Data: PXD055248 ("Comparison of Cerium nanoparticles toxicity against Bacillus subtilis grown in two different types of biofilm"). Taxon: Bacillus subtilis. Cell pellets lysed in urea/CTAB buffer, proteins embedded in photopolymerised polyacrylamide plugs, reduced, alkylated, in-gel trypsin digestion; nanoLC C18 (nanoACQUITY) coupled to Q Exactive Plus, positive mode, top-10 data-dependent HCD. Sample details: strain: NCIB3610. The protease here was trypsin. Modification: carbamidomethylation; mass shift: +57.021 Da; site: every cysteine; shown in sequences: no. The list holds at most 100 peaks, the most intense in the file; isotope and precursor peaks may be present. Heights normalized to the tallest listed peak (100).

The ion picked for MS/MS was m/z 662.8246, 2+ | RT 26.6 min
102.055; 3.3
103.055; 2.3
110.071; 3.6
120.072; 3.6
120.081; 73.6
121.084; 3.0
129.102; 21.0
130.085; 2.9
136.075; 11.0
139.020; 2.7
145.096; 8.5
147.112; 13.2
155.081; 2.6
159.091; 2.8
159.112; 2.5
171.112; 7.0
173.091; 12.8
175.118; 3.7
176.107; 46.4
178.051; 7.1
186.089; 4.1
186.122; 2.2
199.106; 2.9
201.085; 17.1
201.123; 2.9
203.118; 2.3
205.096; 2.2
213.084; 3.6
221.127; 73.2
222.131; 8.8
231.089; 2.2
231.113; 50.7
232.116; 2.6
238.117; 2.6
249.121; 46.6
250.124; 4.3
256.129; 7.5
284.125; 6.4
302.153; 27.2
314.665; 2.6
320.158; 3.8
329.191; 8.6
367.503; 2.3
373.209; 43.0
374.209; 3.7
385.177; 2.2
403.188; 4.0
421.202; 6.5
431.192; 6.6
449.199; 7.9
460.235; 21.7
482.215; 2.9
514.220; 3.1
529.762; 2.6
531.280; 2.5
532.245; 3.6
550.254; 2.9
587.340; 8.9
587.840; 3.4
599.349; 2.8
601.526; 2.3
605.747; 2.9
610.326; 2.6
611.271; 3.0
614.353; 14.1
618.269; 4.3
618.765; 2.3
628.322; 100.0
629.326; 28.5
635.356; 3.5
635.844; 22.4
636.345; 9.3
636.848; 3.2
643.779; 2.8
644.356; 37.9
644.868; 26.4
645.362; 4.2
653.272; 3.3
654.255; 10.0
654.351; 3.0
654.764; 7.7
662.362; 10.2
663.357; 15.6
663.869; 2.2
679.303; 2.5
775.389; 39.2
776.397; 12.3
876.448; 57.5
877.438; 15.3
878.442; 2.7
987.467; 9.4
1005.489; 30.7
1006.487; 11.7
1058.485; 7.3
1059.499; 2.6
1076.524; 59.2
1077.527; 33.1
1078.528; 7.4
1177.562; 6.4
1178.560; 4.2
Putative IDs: {"FTAETFPASPEK": "99%"}
Calculated monoisotopic mass: 1323.6347 Da
Precursor mass error: -0.0 ppm
Share of listed intensity explained: 70%
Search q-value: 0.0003
Taxon: Bacillus subtilis
Order not shown by the fragments: P10-E11
Peak annotations: 147.11 y1, 373.21 y3, 460.24 y4, 531.28 y5, 628.32 y6, 314.67 y6²⁺, 775.39 y7, 876.45 y8, 1005.49 y9, 1076.52 y10, 1177.56 y11, 249.12 b2, 320.16 b3, 449.20 b4, 550.25 b5, 129.10 y1-H2O, 130.09 y1-NH3, 610.33 y6-H2O, 987.47 y9-H2O, 529.76 y10-H2O²⁺, 231.11 b2-H2O, 302.15 b3-H2O, 431.19 b4-H2O, 532.25 b5-H2O, 679.30 b6-H2O, 221.13 a2, 421.20 a4, 145.10 int. TA-CO, 155.08 int. TA-H2O, 173.09 int. TA, 201.09 int. AE, 238.12 int. PAS-H2O, 256.13 int. PAS, 102.06 Imm-E, 120.08 Imm-F, 121.08 Imm-F+i, 222.13 a2+i, 232.12 b2-H2O+i, 250.12 b2+i, 374.21 y3+i, 629.33 y6+i, 776.40 y7+i, 1006.49 y9+i, 1077.53 y10+i, 1078.53 y10+2i, 1178.56 y11+i